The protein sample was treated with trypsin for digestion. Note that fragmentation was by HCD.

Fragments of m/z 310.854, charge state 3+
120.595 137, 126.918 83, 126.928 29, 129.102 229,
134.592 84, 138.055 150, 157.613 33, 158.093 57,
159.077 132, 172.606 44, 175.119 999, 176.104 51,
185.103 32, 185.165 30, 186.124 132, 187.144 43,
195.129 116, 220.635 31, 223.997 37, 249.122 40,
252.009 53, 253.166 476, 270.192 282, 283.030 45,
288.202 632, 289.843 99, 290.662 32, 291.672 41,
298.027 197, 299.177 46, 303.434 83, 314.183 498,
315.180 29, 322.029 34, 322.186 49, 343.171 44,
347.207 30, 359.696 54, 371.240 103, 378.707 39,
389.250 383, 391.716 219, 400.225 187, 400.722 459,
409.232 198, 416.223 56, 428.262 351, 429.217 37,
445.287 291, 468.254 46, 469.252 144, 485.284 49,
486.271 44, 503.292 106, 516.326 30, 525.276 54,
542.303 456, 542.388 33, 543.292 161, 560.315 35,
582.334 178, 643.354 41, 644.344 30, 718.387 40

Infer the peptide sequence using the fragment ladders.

Neutral mass 929.540 Da (precursor m/z 310.854, 3+).

Reading from the C-terminal end, the y series starts at water plus a proton (19.018):
y1 175.119: +156.101 = R
y2 288.202: +113.083 = L/I
y3 389.250: +101.048 = T
y4 503.292: +114.042 = N
y5 560.315: +57.023 = G
Going from the last y ion to the whole peptide (MH+): 370.23 = an open gap

b ions read from the N-terminal end; the starting point is a proton (1.007):
b2 270.192: +269.185 = a gap (could be L/I + R, in either order)
b3 371.240: +101.048 = T
b4 428.262: +57.022 = G
b5 542.303: +114.041 = N
b6 643.354: +101.051 = T
What is left from the last b ion to MH+ less water: 269.18 = a gap (could be L/I + R, in either order)

So far the sequence reads [gap 269.185]TGNTLR, with masses in place of the unread parts. L = Leu or Ile.

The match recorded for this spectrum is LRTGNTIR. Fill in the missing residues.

The gap of 269.185 is LR, calculated 269.185.
Its calculated mass is 929.541 Da, and the precursor gives 929.540.

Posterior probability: 0.99
Peak identities: 158.093 = y(1)-NH3 | 159.077 = internal TG | 175.119 = y(1) | 186.124 = b(3)^2 | 195.129 = y(3)^2 | 253.166 = b(2)-NH3 | 270.192 = b(2) | 288.202 = y(2) | 315.180 = internal RTG | 371.240 = b(3) | 389.250 = y(3) | 400.225 = y(7)-H2O^2 | 400.722 = y(7)-NH3^2 | 409.232 = y(7)^2 | 428.262 = b(4) | 429.217 = internal RTGN | 485.284 = y(4)-H2O | 486.271 = y(4)-NH3 | 503.292 = y(4) | 525.276 = b(5)-NH3 | 542.303 = b(5) | 543.292 = y(5)-NH3 | 560.315 = y(5) | 643.354 = b(6) | 644.344 = y(6)-NH3